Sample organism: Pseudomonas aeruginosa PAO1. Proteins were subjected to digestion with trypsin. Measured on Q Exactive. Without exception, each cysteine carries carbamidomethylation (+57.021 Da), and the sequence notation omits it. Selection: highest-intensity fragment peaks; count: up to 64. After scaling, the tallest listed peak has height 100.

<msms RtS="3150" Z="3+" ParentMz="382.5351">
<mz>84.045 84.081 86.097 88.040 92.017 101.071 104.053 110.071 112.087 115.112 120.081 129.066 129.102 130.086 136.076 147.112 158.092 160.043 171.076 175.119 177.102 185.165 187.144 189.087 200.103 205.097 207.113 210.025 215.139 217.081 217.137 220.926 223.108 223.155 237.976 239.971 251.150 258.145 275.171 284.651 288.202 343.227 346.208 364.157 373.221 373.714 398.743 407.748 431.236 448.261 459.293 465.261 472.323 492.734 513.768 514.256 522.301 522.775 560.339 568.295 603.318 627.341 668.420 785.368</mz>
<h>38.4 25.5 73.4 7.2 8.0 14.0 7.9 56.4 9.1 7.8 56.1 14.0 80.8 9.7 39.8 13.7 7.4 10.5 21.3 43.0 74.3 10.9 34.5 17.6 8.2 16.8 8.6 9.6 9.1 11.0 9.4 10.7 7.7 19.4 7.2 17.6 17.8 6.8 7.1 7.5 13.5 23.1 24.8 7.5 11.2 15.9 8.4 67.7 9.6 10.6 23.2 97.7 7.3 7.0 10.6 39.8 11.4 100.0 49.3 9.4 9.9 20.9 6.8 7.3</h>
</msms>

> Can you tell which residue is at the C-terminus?
Residue: arginine (R).

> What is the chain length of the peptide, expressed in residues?
10 residues in total.

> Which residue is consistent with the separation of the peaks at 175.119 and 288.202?
Here the gap is 113.083, a match for leucine or isoleucine (L/I) with its residue mass of 113.084.

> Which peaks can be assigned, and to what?
84.045 (immonium E-H2O); 86.097 (immonium L/I); 88.040 (immonium D); 112.087 (immonium R-NH3); 158.092 (y_1-NH3); 175.119 (y_1); 189.087 (a_2); 217.081 (b_2); 288.202 (y_2); 343.227 (y_6²⁺); 364.157 (b_7-H2O²⁺); 398.743 (y_7-H2O²⁺); 407.748 (y_7²⁺); 465.261 (y_8²⁺); 472.323 (y_4); 513.768 (y_9-H2O²⁺); 514.256 (y_9-NH3²⁺); 522.775 (y_9²⁺); 668.420 (y_6-NH3)

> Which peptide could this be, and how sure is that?
TDDEGRALLR (0.99)

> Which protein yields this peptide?
Large ribosomal subunit protein uL5 (rplE, Q9HWE7), residues 162 to 171.

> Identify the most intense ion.
At m/z 522.775: y_9²⁺, corresponding to the last 9 residues (DDEGRALLR), charge 2+.